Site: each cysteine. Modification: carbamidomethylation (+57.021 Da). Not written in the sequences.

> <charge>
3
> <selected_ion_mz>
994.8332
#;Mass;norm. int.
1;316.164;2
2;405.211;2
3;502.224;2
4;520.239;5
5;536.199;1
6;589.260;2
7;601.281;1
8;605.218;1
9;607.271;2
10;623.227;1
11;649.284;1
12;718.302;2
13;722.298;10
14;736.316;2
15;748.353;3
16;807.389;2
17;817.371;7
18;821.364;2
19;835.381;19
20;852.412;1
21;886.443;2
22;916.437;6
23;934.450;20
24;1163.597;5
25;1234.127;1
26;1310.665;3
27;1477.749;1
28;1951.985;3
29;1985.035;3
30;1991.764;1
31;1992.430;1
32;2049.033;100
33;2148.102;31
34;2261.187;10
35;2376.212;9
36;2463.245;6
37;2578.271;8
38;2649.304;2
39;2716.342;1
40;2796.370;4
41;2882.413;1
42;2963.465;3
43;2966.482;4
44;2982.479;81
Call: VSFADSDIVPPASTWVFPTLGIM[Oxidation]HHNK
Confidence in the match: highly likely
Alternative assignments: none close
Precursor error: +1.1 ppm
Matched intensity: 92%
Cleavages seen: 12 of 26
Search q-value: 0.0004
Protein: Elongation factor 1-gamma (Eef1g, Q9D8N0)
Position in protein: 99-125
Protein's organism: Mus musculus
Measured neutral mass: 2981.478 Da
Annotated peaks: 316.164 -> b_3-H2O | 405.211 -> b_4 | 502.224 -> b_5-H2O | 520.239 -> b_5 | 536.199 -> internal-M[Oxidation]HHN | 589.260 -> b_6-H2O | 607.271 -> b_6 | 722.298 -> b_7 | 807.389 -> a_8 | 817.371 -> b_8-H2O | 835.381 -> b_8 | 852.412 -> y_7 | 916.437 -> b_9-H2O | 934.450 -> b_9 | 1163.597 -> y_10 | 1310.665 -> y_11 | 1951.985 -> y_17 | 1985.035 -> y_18-CH4SO | 2049.033 -> y_18 | 2148.102 -> y_19 | 2261.187 -> y_20 | 2376.212 -> y_21 | 2463.245 -> y_22 | 2578.271 -> y_23 | 2649.304 -> y_24 | 2796.370 -> y_25 | 2982.479 -> precursor

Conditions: The sample analysed here came from Mus musculus. Conditions of this sample: treatment: proximity-dependent biotinylation of Lima1 interactors; extract: anti-biotin antibody enrichment of biotinylated peptides. Proteolysis was carried out with trypsin. Mass spectrometer: timsTOF Pro. Fragment peaks have been charge-reduced to 1+ wherever their charge could be determined.